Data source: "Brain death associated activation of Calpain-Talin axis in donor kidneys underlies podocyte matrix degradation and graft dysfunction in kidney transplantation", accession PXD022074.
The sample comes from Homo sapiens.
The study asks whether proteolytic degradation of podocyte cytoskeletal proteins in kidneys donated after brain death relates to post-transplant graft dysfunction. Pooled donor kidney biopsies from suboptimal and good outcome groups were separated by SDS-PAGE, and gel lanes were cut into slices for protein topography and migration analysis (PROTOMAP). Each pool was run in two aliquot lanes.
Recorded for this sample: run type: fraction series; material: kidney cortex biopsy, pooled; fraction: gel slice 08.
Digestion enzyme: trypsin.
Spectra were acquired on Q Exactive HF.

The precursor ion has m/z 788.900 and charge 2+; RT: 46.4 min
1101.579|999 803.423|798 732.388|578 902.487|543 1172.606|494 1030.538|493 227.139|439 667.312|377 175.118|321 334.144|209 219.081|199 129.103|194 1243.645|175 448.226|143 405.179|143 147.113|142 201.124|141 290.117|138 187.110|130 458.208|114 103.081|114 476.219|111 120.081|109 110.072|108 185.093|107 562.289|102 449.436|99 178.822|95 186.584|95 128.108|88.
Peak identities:
175.118 → y1 +R
448.226 → y3 +C(cam)L
732.388 → y6 +GLN
803.423 → y7 +A
902.487 → y8 +V
1030.538 → y9 +Q
1101.579 → y10 +A
1172.606 → y11 +A
1243.645 → y12 +A
187.110 → b2 +SV
334.144 → b3 +M(ox)
405.179 → b4 +A
476.219 → b5 +A
458.208 → b5-H2O
219.081 → internal M(ox)A
290.117 → internal M(ox)AA
Candidate: SVM(ox)AAAQVAGLNC(cam)LR, 0.99
Modified residues: oxidation on M3 and carbamidomethylation on C13
Elemental formula: C64H113N21O21S2
Share of listed intensity explained: 72%
Protein: Heat shock 70 kDa protein 4L (HSPA4L, O95757)
Position in protein: 155-169
Taxon: Homo sapiens